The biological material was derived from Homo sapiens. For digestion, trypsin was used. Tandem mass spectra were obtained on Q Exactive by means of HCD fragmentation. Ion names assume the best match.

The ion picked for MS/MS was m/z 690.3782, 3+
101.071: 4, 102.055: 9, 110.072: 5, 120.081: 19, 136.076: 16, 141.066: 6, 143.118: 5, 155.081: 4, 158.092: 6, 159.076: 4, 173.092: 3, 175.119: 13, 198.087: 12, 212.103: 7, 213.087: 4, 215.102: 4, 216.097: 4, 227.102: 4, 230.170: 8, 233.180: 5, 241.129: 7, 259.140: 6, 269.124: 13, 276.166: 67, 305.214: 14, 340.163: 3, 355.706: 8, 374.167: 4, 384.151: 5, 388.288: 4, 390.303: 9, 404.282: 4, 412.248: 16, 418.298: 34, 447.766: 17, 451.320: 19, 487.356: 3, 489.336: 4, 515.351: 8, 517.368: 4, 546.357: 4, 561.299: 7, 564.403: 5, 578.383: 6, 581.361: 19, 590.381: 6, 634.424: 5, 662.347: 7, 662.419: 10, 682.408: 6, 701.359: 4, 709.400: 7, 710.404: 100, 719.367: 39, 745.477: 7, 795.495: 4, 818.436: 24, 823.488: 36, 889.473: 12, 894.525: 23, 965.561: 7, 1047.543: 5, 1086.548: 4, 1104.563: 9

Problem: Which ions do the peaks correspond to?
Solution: y(1) +R 175.12, y(2) +T 276.17, y(5) +GLN(deam) 561.30, y(6) +T 662.35, y(7) +G 719.37, y(8) +V 818.44, y(9) +A 889.47, y(11) +GT 1047.54, y(12) +G 1104.56, b(1) +(tmtpro)-I 418.30, b(2) +Y 581.36, b(3) +E 710.40, b(4) +L 823.49, b(5) +A 894.53, b(6) +A 965.56, y(1)-NH3 158.09, y(2)-NH3 259.14, y(3)-NH3 374.17, y(7)-H2O 701.36, y(12)-H2O 1086.55, a(1) 390.30, a(3) 682.41, a(4) 795.50, internal GT-H2O 141.07, internal TA-H2O 155.08, internal GT 159.08, internal TA 173.09, internal GGT-H2O 198.09, internal GGT 216.10, immonium E 102.06, immonium Y 136.08, intact tag 305.21

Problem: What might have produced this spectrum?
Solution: (tmtpro)-IYELAAGGTAVGTGLN(deam)TR
Reliability: 0.99

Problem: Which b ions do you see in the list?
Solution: b1, b2, b3, b4, b5 and b6.

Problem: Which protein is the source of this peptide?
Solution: Fumarate hydratase, mitochondrial (FH, P07954), residues 269 to 286.